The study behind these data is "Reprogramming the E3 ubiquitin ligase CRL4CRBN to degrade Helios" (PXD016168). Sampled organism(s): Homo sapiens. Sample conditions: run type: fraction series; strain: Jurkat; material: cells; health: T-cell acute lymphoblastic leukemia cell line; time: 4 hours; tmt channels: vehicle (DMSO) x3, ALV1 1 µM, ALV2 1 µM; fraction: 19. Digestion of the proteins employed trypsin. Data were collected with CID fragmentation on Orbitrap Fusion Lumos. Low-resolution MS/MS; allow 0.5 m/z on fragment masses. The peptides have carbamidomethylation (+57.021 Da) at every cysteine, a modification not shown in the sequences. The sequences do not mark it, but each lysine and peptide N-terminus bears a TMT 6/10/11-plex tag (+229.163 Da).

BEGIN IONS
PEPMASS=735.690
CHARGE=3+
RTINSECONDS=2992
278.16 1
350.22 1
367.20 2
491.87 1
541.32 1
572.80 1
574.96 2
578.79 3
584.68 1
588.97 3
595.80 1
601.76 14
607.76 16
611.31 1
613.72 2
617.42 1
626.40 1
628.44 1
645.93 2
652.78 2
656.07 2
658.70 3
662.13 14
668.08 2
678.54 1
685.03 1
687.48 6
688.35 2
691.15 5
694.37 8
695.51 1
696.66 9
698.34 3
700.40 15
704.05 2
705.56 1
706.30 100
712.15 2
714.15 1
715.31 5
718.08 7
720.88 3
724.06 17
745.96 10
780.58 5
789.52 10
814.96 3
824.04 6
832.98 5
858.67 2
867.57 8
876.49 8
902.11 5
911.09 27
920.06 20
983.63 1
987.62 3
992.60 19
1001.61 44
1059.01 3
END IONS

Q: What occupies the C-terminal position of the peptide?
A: Alanine, A.

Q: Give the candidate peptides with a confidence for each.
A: IHTNWTGHGGTVSSSSYNA - 99%

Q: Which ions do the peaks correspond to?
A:
y7: 715.31
b8^2: 588.97
b11^2: 696.66
b12^2: 745.96
b13^2: 789.52
b14^2: 832.98
b15^2: 876.49
b16^2: 920.06
b17^2: 1001.61
b18^3: 706.30
y7-NH3: 698.34
b11-H2O^2: 687.48
b13-H2O^2: 780.58
b14-H2O^2: 824.04
b15-H2O^2: 867.57
b16-H2O^2: 911.09
b17-H2O^2: 992.60

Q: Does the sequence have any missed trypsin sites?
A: It has none.